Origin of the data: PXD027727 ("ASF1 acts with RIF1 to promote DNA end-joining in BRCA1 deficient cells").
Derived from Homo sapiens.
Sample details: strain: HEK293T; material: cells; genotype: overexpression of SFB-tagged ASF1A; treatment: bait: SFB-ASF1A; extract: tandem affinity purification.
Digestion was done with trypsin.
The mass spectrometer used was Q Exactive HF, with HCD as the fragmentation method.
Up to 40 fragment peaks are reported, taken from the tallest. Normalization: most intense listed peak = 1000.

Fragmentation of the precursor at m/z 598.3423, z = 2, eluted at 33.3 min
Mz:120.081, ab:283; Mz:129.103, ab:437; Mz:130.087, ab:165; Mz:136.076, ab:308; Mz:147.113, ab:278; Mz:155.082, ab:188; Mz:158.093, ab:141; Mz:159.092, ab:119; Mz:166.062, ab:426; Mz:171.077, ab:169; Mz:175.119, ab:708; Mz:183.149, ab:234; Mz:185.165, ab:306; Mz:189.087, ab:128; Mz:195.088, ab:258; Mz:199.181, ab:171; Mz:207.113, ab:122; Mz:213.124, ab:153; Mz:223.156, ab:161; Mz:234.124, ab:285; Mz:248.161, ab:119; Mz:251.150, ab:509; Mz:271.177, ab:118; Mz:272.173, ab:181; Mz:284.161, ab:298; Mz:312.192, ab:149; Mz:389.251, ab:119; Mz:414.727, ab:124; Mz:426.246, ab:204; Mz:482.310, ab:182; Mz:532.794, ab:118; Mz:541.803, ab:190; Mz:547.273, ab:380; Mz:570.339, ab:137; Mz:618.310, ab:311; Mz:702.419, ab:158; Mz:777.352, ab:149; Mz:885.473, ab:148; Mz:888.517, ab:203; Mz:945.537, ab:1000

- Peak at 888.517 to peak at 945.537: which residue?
  Peak-to-peak difference 57.020; matches glycine (G), residue mass 57.021.

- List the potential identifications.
  - IHGSVALETLR - high

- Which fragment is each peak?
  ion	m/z
y9	945.537
y1	175.119
b2	251.150
y8	888.517
y10++	541.803
a2	223.156
y6	702.419
y1-NH3	158.093
y3	389.251
y10-H2O++	532.794
y2-NH3	271.177

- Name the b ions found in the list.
  b2.

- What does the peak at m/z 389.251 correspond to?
  What appears at m/z 389.251 is y3, namely the last 3 residues (TLR), charge 1+.

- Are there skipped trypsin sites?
  Missed cleavages: none.